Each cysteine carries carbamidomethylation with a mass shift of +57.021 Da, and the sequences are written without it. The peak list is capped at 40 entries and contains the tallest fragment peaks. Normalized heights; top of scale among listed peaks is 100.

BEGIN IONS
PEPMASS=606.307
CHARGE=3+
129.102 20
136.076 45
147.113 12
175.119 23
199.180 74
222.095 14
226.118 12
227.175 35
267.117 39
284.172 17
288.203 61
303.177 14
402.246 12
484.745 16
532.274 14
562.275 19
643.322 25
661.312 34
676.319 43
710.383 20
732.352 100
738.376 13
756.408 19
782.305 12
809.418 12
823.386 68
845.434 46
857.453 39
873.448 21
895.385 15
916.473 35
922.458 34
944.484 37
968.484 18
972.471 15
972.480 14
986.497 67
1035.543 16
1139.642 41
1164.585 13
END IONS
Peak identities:
* 136.08 = imm(Y)
* 175.12 = y1
* 288.20 = y2
* 532.27 = y4
* 643.32 = b11(2+)
* 661.31 = y5
* 710.38 = a6
* 732.35 = y6
* 738.38 = b6
* 845.43 = y7
* 916.47 = y8
* 944.48 = a8
* 972.48 = b8
Ranked matches:
* HTKEEIYAIAEEDLR (99%)
Modified residues: none; Molecular formula: C79H125N21O28; Calculated monoisotopic mass: 1815.9003 Da; Cleavages seen: 8 of 14; Organism: Nematostella vectensis; Order not fixed by the main ion series: H1-I6, E12-D13

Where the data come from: Species of origin: Nematostella vectensis. The protein sample was treated with trypsin for digestion. Measurements were performed with Q Exactive as the instrument. Peaks come from MaxQuant's processed lists, in which most multiply charged fragments are given as 1+.